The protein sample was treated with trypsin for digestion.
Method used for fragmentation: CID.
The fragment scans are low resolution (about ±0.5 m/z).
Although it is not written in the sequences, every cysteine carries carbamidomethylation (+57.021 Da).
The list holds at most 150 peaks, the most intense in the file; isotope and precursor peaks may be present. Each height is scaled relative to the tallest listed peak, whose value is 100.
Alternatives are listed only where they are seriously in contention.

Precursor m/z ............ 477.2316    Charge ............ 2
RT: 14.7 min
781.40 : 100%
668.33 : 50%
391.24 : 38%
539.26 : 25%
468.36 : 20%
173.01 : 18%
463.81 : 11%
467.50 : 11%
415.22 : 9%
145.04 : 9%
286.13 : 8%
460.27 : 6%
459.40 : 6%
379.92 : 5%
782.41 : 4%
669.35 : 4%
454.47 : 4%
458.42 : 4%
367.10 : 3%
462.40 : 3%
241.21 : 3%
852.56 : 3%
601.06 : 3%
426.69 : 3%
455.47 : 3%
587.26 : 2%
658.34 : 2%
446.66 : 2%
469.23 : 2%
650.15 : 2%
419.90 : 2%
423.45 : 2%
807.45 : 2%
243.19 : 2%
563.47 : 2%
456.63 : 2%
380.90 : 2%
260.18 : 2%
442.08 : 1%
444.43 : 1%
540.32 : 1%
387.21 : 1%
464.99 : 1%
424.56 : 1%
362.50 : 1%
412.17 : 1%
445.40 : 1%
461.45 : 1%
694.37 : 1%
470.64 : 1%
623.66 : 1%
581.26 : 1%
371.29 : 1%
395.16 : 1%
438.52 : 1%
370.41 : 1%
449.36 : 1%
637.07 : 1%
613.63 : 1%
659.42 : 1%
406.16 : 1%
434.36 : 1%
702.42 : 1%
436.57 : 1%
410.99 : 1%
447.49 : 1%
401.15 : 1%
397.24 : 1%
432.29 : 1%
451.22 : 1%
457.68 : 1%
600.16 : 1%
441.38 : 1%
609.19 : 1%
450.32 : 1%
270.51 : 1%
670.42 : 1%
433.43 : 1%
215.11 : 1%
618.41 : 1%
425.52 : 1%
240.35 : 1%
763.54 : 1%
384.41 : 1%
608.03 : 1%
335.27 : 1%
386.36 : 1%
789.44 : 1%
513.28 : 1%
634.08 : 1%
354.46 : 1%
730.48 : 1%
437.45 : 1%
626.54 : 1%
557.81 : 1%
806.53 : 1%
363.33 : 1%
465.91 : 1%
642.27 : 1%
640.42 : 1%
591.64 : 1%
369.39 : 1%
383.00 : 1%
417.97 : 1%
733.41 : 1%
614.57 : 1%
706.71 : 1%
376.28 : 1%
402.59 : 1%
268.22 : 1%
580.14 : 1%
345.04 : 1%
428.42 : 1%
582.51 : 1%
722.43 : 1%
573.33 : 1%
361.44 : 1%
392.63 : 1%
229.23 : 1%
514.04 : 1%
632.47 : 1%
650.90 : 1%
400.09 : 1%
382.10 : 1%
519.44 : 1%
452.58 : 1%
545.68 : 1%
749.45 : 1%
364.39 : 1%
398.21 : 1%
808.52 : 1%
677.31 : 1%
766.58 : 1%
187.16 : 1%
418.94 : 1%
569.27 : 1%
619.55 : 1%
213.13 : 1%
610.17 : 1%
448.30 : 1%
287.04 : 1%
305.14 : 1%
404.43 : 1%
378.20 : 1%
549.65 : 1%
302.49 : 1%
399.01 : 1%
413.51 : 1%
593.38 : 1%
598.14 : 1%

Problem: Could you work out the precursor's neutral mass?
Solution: The expression (m/z − 1.00728) × 2 evaluates to 952.449 Da.

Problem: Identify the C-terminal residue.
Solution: K = lysine.

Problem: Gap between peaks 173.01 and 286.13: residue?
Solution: Difference 113.12, in line with leucine or isoleucine (L/I) (residue mass 113.08).

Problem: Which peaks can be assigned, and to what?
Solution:
| m/z | ion |
|---|---|
| 367.10 | y_3 |
| 539.26 | y_5 |
| 668.33 | y_6 |
| 781.40 | y_7 |
| 391.24 | y_7^2+ |
| 852.56 | y_8 |
| 426.69 | y_8^2+ |
| 173.01 | b_2 |
| 286.13 | b_3 |
| 415.22 | b_4 |
| 587.26 | b_6 |
| 145.04 | a_2 |
| 468.36 | p-H2O^2+ |
| 540.32 | y_5 iso1 |
| 669.35 | y_6 iso1 |
| 782.41 | y_7 iso1 |

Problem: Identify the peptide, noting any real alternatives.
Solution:
1) TAIEGDGYK	0.99

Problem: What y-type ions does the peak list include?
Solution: y3, y5, y6, y7 and y8.